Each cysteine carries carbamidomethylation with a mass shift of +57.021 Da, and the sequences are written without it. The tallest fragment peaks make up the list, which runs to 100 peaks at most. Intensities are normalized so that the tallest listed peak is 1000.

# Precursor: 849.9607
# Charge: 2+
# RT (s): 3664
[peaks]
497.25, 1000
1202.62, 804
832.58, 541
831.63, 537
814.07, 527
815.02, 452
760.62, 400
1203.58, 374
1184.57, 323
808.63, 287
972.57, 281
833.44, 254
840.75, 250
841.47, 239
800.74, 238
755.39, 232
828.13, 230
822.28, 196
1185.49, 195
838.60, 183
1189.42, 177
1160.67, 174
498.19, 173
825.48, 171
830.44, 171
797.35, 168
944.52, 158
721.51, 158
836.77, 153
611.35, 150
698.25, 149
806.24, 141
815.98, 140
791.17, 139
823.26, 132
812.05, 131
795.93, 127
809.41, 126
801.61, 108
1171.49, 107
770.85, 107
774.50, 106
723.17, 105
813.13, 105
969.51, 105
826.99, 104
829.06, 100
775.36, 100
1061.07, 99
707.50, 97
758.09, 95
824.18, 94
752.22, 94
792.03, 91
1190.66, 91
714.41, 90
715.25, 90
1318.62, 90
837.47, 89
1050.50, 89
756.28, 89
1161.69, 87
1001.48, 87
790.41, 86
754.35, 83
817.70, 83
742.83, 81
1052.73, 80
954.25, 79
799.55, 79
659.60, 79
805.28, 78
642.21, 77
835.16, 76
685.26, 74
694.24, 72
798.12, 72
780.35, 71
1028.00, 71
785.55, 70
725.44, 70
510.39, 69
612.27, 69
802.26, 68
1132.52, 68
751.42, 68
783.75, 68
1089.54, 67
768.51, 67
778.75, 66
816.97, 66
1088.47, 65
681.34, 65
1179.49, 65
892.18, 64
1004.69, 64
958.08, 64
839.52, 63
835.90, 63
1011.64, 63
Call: IVALLGYDVGSNPPQR (fairly confident, 90%)
Modified residues: none; Mass error: -1.9 ppm; Matched intensity: 28%; Bond coverage: 7 of 15; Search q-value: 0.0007; Measured neutral mass: 1697.907 Da; Order not fixed by the main ion series: I1-L5, D8-V9, P13-R16
Fragment ions: 497.25 y4 | 1202.62 b12 | 1203.58 b12 M+1 | 1184.57 b12-H2O | 755.39 y7 | 1185.49 b12-H2O M+1 | 1189.42 y11 | 498.19 y4 M+1 | 944.52 b9 | 611.35 y5 | 698.25 y6 | 969.51 y9 | 756.28 y7 M+1 | 1001.48 b10 | 510.39 b5 | 612.27 y5 M+1 | 1132.52 y10 | 1088.47 b11 | 681.34 y6-NH3

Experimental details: Proteolytic enzyme: trypsin. These are CID spectra. Fragment m/z values are accurate only to about 0.5.